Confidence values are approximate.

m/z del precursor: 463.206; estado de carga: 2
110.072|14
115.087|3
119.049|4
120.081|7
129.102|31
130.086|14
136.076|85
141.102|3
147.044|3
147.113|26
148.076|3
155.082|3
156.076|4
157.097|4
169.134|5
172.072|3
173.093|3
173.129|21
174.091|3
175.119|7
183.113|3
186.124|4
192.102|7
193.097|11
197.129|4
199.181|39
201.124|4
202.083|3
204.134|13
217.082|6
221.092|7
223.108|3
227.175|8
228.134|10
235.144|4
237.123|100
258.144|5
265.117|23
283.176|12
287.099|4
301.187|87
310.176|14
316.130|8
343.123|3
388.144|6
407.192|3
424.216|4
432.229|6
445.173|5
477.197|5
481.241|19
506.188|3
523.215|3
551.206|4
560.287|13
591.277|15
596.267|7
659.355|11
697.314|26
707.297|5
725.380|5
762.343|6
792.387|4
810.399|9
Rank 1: YGNPW(diox)EK (confidence 0.70)
Neutral mass: 924.397 Da
Explained peaks: 147.11: y1; 591.28: y4; 762.34: y6; 221.09: b2; 129.10: y1-H2O; 130.09: y1-NH3; 258.14: y2-H2O; 477.20: y3-NH3; 193.10: a2; 445.17: int PW(diox)E; 136.08: imm. Y

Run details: The study's record names Spodoptera frugiperda and Trichoplusia ni. Experimental condition: strain: Sf21; material: cells; extract: tryptic peptides, high pH reversed-phase prefractionated; method: MaxQuant Andromeda peak list, HCD FTMS. Protease: trypsin. Note that fragments of known charge are reported as if singly charged.